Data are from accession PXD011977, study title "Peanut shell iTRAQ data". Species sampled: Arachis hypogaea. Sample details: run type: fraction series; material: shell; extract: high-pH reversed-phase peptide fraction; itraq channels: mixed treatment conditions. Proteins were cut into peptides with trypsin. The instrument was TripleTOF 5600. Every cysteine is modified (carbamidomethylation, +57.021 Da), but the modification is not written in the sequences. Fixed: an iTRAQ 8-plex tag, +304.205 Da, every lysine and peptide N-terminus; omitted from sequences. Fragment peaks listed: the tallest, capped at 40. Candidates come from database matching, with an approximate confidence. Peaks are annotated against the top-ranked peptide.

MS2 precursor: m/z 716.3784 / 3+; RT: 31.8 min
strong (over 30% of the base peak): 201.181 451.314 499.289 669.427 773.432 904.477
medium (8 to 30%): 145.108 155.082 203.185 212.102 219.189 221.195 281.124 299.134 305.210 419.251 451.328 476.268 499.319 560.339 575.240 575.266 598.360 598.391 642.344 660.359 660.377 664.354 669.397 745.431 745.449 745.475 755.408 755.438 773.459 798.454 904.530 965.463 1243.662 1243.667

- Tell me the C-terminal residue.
  K (lysine).

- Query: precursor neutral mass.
  2146.113 Da. Working: subtract the proton mass 1.00728 from the m/z, then multiply by 3.

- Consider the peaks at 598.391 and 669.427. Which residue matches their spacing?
  Between the peaks lies a gap of 71.036, matching alanine (A), for which the residue mass is 71.037.

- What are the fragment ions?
  451.314 y1 +K; 598.391 y2 +F; 669.427 y3 +A; 798.454 y4 +E; 1243.662 y9; 419.251 b1 +N; 476.268 b2 +G; 660.359 b4 +PS; 773.432 b5 +L; 904.477 b6 +M; 642.344 b4-H2O; 755.438 b5-H2O; 745.449 a5; 212.102 int(PGG); 299.134 int(PGGS); 575.240 int(PGGSFE); 305.210 cleaved tag

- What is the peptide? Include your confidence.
  - NGPSLMPGGSFEAFK (prob. 99%)